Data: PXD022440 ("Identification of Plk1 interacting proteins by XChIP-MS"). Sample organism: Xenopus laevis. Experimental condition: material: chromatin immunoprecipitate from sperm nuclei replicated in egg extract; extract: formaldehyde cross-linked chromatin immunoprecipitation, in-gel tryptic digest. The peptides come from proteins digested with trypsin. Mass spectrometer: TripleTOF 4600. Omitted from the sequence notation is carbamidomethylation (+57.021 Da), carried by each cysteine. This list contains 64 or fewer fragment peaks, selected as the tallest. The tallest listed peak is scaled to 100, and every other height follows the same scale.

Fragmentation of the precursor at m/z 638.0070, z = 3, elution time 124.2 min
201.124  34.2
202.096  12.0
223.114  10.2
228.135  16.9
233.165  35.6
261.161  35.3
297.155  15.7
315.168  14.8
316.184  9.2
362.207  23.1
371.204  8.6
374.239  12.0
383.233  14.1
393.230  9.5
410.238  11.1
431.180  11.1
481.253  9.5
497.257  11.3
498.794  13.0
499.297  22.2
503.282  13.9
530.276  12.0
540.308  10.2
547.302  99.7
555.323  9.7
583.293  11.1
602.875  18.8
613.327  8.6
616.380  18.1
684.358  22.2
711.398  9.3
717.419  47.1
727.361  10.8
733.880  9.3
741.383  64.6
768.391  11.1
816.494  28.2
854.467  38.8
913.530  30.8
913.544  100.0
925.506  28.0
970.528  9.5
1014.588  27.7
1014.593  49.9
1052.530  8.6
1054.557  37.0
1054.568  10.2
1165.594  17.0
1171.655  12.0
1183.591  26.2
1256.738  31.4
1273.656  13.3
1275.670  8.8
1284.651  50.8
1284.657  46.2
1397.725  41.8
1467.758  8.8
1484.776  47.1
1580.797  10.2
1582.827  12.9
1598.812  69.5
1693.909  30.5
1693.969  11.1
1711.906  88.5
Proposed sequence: SILNSITEEALGHPGAFR
Est. probability: 99%
Molecular formula: C84H134N24O27
Monoisotopic mass: 1910.9850 Da
Precursor error: +7.4 ppm
Intensity explained: 51%
Cleavages seen: 13 of 17
What each peak is: y3 393.230 | y5 547.302 | y6 684.358 | y7 741.383 | y8 854.467 | y9 925.506 | y10 1054.557 | y11 1183.591 | y12 1284.651 | y13 1397.725 | y14 1484.776 | y15 1598.812 | y16 1711.906 | b2 201.124 | y5-NH3 530.276 | y11-H2O 1165.594 | y11-H2O++ 583.293 | y14-NH3 1467.758 | y14-H2O++ 733.880 | y15-H2O 1580.797 | y16-H2O 1693.909 | b4-H2O 410.238 | b7-H2O 711.398 | internal LN 228.135 | internal LNS 315.168 | internal TEEA 431.180